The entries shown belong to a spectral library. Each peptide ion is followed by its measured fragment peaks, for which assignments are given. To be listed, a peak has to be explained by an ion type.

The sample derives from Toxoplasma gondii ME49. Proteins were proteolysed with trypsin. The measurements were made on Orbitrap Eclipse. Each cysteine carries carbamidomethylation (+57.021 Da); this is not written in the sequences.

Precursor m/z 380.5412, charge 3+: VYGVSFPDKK
84.081 106 imm(K-NH3)
101.107 12 imm(K)
120.081 447 imm(F)
129.102 689 y1-H2O
129.594 19 y2-NH3^2
130.086 48 y1-NH3
136.075 999 imm(Y)
147.113 103 y1
157.097 103 internal GV
185.092 28 internal PD-CO
187.108 26 y3-NH3^2
193.097 50 internal YG-CO
207.113 160 internal SF-CO
213.087 129 internal PD
221.092 169 internal YG
235.108 33 internal SF
235.144 283 a2
244.129 174 internal DK
257.197 70 y2-H2O
258.181 22 y2-NH3
263.139 52 b2
275.208 369 y2
320.161 65 b3
332.162 18 internal SFP
341.182 329 internal PDK
360.157 22 internal FPD
372.224 21 y3-H2O
390.235 77 y3
407.193 28 internal YGVS
469.277 85 y4-H2O
487.287 593 y4
506.259 16 b5
616.343 21 y5-H2O
634.356 89 y5
703.376 15 y6-H2O
721.387 271 y6
820.452 33 y7
877.474 99 y8
Estimated confidence: 99%

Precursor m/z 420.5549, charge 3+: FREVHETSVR
102.055 98 imm(E)
110.071 999 imm(H)
112.087 50 imm(R-NH3)
120.081 161 imm(F)
158.092 158 y1-NH3
175.119 413 y1
257.161 101 y2-NH3
274.188 59 y2
287.151 170 b2-NH3
304.177 150 b2
335.178 384 b5^2
344.193 59 y3-NH3
361.220 251 y3
364.688 178 y6^2
399.699 171 b6^2
405.224 190 a3
414.552 219 p-H2O^3
416.196 63 b3-NH3
433.220 487 b3
445.241 51 y4-NH3
450.224 50 b7^2
462.268 772 y4
504.293 534 a4
532.288 685 b4
548.281 92 y9-NH3^2
573.300 213 y5-H2O
591.310 933 y5
641.352 108 a5
669.346 309 b5
728.365 65 y6
Estimated confidence: 99%

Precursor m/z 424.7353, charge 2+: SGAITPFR
74.060 49 imm(T)
86.096 984 imm(L/I)
117.065 151 a2
120.080 281 imm(F)
145.060 560 b2
157.133 171 internal AI-CO
158.092 36 y1-NH3
175.119 410 y1
185.129 56 internal AI
187.144 44 internal IT-CO
198.088 41 b3-H2O
199.106 34 internal TP
215.139 137 internal IT
216.098 389 b3
217.133 49 internal PF-CO
245.129 46 internal PF
260.646 33 y4^2
305.158 41 y2-NH3
322.188 60 y2
402.214 240 y3-NH3
419.240 641 y3
503.258 92 y4-NH3
520.288 999 y4
615.362 45 y5-H2O
633.372 632 y5
704.409 255 y6
761.429 161 y7
Estimated confidence: 99%

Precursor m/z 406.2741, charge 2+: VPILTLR
72.081 268 imm(V)
86.096 327 imm(L/I)
112.087 31 imm(R-NH3)
158.092 52 y1-NH3
169.133 111 a2
175.119 246 y1
183.149 569 internal PI-CO
187.144 28 internal LT-CO
197.128 82 b2
199.181 18 internal IL-CO
211.144 202 internal PI
215.139 41 internal LT
227.176 28 internal IL
271.177 42 y2-NH3
288.203 41 y2
310.214 26 b3
324.228 41 internal PIL
328.224 15 internal ILT
356.740 236 y6^2
372.223 31 y3-NH3
389.250 175 y3
484.325 38 y4-H2O
485.308 37 y4-NH3
502.334 999 y4
597.410 17 y5-H2O
615.418 736 y5
712.470 361 y6
Estimated confidence: 99%